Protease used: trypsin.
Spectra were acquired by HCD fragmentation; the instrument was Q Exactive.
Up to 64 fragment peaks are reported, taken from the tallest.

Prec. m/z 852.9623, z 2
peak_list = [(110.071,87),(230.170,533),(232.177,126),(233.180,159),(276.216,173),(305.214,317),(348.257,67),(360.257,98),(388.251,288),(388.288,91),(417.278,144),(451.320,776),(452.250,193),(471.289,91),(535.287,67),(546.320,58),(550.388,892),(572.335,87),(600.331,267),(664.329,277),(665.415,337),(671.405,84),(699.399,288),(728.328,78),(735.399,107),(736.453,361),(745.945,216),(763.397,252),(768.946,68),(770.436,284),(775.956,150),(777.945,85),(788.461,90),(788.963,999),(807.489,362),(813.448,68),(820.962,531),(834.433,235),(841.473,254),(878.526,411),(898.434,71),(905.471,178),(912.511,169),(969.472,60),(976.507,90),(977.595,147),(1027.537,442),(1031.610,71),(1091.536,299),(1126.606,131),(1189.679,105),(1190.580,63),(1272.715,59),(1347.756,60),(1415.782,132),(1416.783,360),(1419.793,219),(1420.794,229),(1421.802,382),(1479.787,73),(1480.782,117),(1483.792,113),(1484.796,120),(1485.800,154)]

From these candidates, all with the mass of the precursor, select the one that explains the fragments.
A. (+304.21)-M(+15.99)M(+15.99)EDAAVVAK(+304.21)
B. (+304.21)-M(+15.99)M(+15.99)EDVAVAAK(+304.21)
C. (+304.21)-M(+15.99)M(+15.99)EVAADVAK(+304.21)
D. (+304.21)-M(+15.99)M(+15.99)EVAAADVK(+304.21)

It is D, (+304.21)-M(+15.99)M(+15.99)EVAAADVK(+304.21). In terms of matched b and y ions, the counts are 4 for A, 4 for B, 9 for C and 11 for D.

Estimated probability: 99%
Peaks accounted for: 550.388 is y2 | 451.320 is y1 | 820.962 is precursor-CH4SO++ | 878.526 is y6 | 807.489 is y5 | 736.453 is y4 | 665.415 is y3 | 305.214 is whole tag | 1091.536 is b8-CH4SO | 664.329 is b3-CH4SO | 763.397 is b4-CH4SO | 834.433 is b5-CH4SO | 452.250 is b1 | 905.471 is b6-CH4SO | 977.595 is y7 | 1189.679 is y9-CH4SO | 976.507 is b7-CH4SO | 728.328 is b3 | 898.434 is b5 | 535.287 is b2-CH4SO | 969.472 is b6